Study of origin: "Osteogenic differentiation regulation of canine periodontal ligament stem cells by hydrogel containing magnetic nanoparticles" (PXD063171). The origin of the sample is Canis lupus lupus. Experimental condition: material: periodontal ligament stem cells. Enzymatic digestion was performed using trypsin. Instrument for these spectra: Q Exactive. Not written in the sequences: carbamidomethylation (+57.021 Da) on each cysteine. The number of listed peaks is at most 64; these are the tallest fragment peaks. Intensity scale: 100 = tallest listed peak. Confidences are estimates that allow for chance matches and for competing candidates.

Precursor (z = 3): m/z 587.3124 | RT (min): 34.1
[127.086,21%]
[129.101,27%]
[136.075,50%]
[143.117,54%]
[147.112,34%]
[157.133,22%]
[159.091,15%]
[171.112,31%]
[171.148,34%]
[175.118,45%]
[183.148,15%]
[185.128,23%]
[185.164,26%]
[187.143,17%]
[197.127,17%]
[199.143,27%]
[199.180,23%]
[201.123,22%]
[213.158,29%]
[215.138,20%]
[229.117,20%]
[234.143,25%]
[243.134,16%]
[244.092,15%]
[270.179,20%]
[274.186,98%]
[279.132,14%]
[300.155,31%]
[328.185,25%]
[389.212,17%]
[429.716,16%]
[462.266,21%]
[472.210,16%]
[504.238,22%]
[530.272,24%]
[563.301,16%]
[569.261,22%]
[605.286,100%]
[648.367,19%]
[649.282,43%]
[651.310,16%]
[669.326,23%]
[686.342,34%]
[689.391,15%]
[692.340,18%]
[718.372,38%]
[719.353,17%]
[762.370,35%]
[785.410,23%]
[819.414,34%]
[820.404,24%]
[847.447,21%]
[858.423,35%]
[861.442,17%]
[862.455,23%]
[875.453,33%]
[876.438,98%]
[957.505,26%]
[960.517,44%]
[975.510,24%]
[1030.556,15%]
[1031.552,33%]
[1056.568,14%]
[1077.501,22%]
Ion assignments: 175.118 = y1, 274.186 = y2, 389.212 = y3, 504.238 = y4, 605.286 = y5, 718.372 = y6, 819.414 = y7, 876.438 = y8, 975.510 = y9, 244.092 = b2, 686.342 = b6, 785.410 = b7, 858.423 = y8-H2O, 429.716 = y8-H2O^2, 957.505 = y9-H2O, 1056.568 = y10-H2O, 569.261 = b5-H2O, 270.179 = AVV internal
ID: ENK[Carbamyl]TAVVVGTITDDVR
Posterior probability: 85%
Modified residues: carbamylation on K3; Chemical formula: C73H126N22O28; Precursor error: +2.4 ppm; Explained intensity: 38%; Backbone bonds with an ion: 11 of 15; Residues the ladder does not order: E1-N2, K3-V6